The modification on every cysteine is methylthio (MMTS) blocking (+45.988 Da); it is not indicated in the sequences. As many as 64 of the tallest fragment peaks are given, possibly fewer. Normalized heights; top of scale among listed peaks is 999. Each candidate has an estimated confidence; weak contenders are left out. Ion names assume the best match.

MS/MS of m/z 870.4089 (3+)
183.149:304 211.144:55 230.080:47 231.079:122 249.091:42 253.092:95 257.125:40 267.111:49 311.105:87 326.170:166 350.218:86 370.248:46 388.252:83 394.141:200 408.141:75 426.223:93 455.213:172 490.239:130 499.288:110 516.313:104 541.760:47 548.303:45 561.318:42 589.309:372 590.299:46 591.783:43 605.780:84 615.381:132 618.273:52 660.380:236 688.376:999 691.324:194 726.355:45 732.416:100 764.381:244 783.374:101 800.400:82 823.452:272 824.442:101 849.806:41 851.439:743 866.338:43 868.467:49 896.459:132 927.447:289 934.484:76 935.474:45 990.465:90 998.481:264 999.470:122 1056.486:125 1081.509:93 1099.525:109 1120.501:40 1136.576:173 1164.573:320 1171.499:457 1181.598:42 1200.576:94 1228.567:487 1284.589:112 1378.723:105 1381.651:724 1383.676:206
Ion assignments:
y3 388.252
y4 516.313
y5 615.381
y6 764.381
y7 927.447
y8 1056.486
y9 1171.499
y10 1284.589
y11 1381.651
y11²⁺ 691.324
b4 490.239
b5 589.309
b6 688.376
b7 851.439
b7²⁺ 426.223
b8 998.481
b9 1099.525
b10 1228.567
y4-NH3 499.288
b9-H2O 1081.509
b9-NH3²⁺ 541.760
b10-CH4SO 1164.573
b10-H2O²⁺ 605.780
a5 561.318
a6 660.380
a10 1200.576
int(PI-CO) 183.149
int(PI) 211.144
int(M(ox)T-H2O) 231.079
int(M(ox)T) 249.091
int(QQ) 257.125
int(YM(ox)) 311.105
int(PID) 326.170
int(DEY) 408.141
int(EPID) 455.213
int(PIDEY) 618.273
Top candidate: RGFEVVYM(ox)TEPIDEYCVQQLK [99%]
Modifications: oxidation on M8 | Error: +1.4 ppm | Backbone bonds with an ion: 15 of 20 | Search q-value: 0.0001 | From protein: Heat shock protein HSP 90-beta (HSP90AB1, P08238) | Position in protein: 506-526 | Taxon: Homo sapiens | Neutral mass: 2608.205 Da | Order taken from the database: R1-E4, Q19-K21
Likely co-fragmented peptide: VIHDNFGIVEGLM(ox)TTVHAITATQK, charge 3, m/z 871.12; its peaks: b3 350.218, y5 548.303, b6 726.355, b7 783.374, b8 896.459, b11 1181.598

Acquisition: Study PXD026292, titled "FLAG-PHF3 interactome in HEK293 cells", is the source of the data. Source organism: Homo sapiens. The digestion used trypsin. The instrument was Q Exactive, and the fragmentation method was HCD.